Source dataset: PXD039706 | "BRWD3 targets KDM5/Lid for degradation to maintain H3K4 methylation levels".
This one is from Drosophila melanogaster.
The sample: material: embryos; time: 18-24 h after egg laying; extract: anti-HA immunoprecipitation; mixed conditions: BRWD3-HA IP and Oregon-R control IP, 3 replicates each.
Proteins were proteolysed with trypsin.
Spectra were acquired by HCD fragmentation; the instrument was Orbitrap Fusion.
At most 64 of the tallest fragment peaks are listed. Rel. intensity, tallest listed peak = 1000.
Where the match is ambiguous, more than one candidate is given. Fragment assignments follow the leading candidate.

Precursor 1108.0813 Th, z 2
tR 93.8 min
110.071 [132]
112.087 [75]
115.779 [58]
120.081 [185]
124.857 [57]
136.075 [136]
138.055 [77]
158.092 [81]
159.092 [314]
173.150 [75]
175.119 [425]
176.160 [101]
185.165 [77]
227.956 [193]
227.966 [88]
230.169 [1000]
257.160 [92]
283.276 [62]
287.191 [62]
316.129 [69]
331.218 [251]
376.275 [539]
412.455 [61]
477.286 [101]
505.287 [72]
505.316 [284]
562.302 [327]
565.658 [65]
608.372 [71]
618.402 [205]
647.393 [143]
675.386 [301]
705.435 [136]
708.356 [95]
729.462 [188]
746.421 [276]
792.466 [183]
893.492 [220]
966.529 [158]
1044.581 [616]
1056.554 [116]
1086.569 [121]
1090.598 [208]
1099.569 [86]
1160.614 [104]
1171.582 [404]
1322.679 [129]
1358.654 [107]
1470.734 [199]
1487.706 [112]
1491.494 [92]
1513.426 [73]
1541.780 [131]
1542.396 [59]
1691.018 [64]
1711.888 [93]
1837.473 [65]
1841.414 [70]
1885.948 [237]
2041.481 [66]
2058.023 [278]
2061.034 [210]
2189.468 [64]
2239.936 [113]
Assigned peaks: 175.119 (y1 +R) | 729.462 (y6) | 1044.581 (y8 +WE) | 1322.679 (y10 +YD) | 331.218 (b1 +[TMT6plex]-T) | 562.302 (b4 +SSG) | 675.386 (b5 +L) | 746.421 (b6 +A) | 893.492 (b7 +F) | 1056.554 (b8 +Y) | 1171.582 (b9 +D) | 158.092 (y1-NH3) | 257.160 (y2-NH3) | 477.286 (a3) | 647.393 (a5) | 1099.569 (p-NH3++) | 112.087 (Imm-R-NH3) | 120.081 (Imm-F) | 136.075 (Imm-Y) | 159.092 (Imm-W) | 230.169 (tag ion)
Likeliest peptide: [TMT6plex]-TSSGLAFYDWETLQLVR, 0.99
Modifications: a TMT 6/10/11-plex tag on the N-terminus
Elemental formula: C99[13C]4H156N23[15N]O30
Monoisotopic mass: 2214.1524 Da
Mass error: -2.0 ppm
Bond coverage: 9 of 16
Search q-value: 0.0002
Source protein: Coatomer subunit beta' (beta'COP, O62621)
Residues: 445-461
Neutral mass: 2214.148 Da